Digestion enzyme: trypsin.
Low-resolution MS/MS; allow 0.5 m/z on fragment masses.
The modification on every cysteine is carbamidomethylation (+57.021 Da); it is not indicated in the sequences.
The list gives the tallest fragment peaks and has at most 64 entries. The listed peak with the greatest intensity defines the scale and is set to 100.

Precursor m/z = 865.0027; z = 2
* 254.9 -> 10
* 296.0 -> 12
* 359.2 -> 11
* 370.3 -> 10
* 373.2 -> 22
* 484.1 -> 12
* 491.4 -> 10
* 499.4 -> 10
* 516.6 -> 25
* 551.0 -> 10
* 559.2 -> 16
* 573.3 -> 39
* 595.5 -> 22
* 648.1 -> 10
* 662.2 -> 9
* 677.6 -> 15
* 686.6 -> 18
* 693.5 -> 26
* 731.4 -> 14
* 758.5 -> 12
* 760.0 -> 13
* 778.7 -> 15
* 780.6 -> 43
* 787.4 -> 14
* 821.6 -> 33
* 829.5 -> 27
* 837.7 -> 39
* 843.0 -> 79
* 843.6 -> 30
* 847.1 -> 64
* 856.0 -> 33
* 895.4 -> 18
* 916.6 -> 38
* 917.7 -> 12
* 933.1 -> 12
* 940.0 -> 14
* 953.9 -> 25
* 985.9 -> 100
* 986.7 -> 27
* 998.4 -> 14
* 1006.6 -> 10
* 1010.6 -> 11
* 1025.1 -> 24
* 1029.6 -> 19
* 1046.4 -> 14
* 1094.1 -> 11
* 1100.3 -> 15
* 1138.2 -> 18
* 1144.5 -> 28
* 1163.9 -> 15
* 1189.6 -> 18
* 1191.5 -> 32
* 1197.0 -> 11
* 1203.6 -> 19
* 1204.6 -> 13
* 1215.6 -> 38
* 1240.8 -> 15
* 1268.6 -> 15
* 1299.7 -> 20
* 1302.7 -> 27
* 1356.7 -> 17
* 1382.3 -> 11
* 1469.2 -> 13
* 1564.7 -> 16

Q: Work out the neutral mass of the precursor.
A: First m/z − 1.00728, then × 2: 1727.991 Da.

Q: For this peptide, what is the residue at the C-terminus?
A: Lysine (K)

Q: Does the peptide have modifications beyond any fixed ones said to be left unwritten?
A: Yes. Present: methylation on E13.

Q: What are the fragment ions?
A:
y3 373.2
y5 573.3
y6 686.6
y7 787.4
y8 916.6
y9 1029.6
y10 1144.5
y11 1215.6
y12 1302.7
b13 1356.7
y4-NH3 499.4
parent-H2O 2+ 856.0
y8 iso1 917.7

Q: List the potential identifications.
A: ILSISADIETIGE[Methyl]ILK 90%

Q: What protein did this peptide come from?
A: Heterogeneous nuclear ribonucleoprotein K (HNRNPK, P61978), residues 87 to 102.